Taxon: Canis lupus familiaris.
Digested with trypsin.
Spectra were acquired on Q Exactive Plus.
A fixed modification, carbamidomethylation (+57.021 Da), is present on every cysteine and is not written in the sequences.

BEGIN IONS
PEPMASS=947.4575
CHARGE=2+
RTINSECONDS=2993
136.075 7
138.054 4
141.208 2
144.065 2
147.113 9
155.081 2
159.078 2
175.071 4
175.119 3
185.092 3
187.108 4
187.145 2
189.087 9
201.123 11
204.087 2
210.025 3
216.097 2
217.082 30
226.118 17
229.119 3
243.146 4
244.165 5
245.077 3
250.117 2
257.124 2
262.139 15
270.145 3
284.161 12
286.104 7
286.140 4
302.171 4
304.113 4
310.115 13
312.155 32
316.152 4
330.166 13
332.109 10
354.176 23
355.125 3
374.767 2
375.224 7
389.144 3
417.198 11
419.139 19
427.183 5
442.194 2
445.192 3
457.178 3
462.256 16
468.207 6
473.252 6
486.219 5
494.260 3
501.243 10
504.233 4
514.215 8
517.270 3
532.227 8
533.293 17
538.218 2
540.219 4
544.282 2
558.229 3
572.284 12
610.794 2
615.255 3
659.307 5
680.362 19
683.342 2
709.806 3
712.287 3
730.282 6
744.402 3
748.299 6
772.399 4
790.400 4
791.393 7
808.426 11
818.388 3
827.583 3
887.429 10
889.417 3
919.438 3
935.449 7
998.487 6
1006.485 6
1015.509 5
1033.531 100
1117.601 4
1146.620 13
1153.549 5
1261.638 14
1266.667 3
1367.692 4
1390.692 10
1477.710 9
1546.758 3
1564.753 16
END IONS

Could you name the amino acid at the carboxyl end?
That is lysine (K).

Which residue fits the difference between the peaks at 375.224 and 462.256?
The gap amounts to 87.032; the matching residue is serine (S) at residue mass 87.032.

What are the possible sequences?
DTISSEDLPQQFASLDK [99%]

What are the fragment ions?
147.113 y1 +K, 262.139 y2 +D, 375.224 y3 +L, 462.256 y4 +S, 533.293 y5 +A, 680.362 y6 +F, 808.426 y7 +Q, 1033.531 y9 +PQ, 517.270 y9^2, 1146.620 y10 +L, 1261.638 y11 +D, 1390.692 y12 +E, 1477.710 y13 +S, 1564.753 y14 +S, 217.082 b2 +DT, 330.166 b3 +I, 417.198 b4 +S, 504.233 b5 +S, 748.299 b7 +ED, 791.393 y7-NH3, 312.155 b3-H2O, 486.219 b5-H2O, 730.282 b7-H2O, 189.087 a2, 302.171 a3, 159.078 internal AS, 175.071 internal SS, 201.123 internal IS, 226.118 internal PQ, 229.119 internal DL, 245.077 internal ED, 257.124 internal QQ, 286.104 internal SSE-H2O, 304.113 internal SSE, 316.152 internal SLD, 332.109 internal SED, 354.176 internal PQQ, 419.139 internal SSED, 445.192 internal SEDL, 501.243 internal PQQF, 572.284 internal PQQFA

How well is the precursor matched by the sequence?
Since the calculated m/z is 947.4575, the error works out to +0.1 ppm.